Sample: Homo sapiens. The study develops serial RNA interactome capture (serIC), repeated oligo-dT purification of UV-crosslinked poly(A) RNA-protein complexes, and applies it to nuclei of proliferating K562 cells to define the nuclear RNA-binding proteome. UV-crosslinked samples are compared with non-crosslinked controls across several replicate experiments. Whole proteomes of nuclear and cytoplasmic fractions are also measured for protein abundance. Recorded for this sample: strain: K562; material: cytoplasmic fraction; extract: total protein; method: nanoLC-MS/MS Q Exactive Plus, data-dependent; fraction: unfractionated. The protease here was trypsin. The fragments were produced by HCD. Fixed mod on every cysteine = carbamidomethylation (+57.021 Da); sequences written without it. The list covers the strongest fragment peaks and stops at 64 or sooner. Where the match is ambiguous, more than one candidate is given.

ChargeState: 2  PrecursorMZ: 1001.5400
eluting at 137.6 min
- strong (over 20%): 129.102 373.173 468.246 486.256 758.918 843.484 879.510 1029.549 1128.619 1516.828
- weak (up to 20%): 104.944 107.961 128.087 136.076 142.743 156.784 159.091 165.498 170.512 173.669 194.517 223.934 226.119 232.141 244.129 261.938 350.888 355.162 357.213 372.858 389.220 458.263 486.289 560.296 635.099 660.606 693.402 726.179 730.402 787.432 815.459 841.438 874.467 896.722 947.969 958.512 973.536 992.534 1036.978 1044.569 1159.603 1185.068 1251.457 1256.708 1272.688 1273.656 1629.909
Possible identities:
  [+42.0106]-SDKLPYKVADIGLAAWGR	99%
Theoretical neutral mass: 2001.0684 Da; Matched intensity: 80%; Backbone bonds with an ion: 11 of 17; Protein's organism: Homo sapiens; Neutral mass: 2001.065 Da; Order taken from the database: S1-D2, P5-Y6, G12-L13, A14-W16, G17-R18
Fragment ions: 136.08 -> Imm-Y, 159.09 -> Imm-W, 232.14 -> y2, 244.13 -> int DK, 355.16 -> b3-18, 357.21 -> int DKL, 373.17 -> b3, 389.22 -> int PYK, 458.26 -> a4, 468.25 -> b4-18, 486.26 -> b4, 560.30 -> y5, 730.40 -> y7, 758.92 -> y14^2, 815.46 -> y15^2, 843.48 -> y8, 874.47 -> b7, 879.51 -> y16^2, 958.51 -> y9, 973.54 -> b8, 992.53 -> prec-18^2, 1029.55 -> y10, 1044.57 -> b9, 1128.62 -> y11, 1159.60 -> b10, 1256.71 -> y12, 1272.69 -> b11, 1516.83 -> y14, 1629.91 -> y15